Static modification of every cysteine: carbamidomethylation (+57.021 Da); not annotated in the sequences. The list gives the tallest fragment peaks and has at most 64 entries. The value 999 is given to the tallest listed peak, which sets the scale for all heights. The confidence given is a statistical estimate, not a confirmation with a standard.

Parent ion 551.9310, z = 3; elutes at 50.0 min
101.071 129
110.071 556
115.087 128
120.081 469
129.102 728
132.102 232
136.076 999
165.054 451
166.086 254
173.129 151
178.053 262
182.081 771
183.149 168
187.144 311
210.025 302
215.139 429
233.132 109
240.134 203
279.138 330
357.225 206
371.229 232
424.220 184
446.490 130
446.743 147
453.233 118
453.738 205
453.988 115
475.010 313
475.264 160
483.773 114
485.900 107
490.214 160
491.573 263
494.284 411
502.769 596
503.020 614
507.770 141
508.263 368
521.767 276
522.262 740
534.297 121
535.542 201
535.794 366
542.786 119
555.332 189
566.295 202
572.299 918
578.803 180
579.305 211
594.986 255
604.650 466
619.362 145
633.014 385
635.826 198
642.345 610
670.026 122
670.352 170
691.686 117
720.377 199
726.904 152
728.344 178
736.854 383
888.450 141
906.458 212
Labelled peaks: 182.081 y1 +Y, 357.225 b3 +TVR, 494.284 b4 +H, 720.377 b6 +PE, 906.458 b7 +W, 453.738 b7^2, 522.262 b8^2 +H, 578.803 b9^2 +L, 635.826 b10^2 +N, 736.854 b12^2 +SD, 888.450 b7-H2O, 728.344 b12-NH3^2, 173.129 a2, 110.071 imm H, 136.076 imm Y, 579.305 b9^2 M+1
Top hit: TVRHPEWHLNSDY (99%)
Modified residues: none
Molecular formula: C74H104N22O22
Monoisotopic mass: 1652.7696 Da
Error: +1.0 ppm
Share of listed intensity explained: 30%
Backbone bonds with an ion: 8 of 12
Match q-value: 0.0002
Measured neutral mass: 1652.771 Da
Order not shown by the fragments: T1-R3, P5-E6, S11-D12

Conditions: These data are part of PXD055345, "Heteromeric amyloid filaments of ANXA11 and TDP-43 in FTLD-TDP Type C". Sample source (organism): Homo sapiens. Proteins were digested with chymotrypsin. The measurements used Q Exactive Plus as the mass spectrometer and HCD for fragmentation.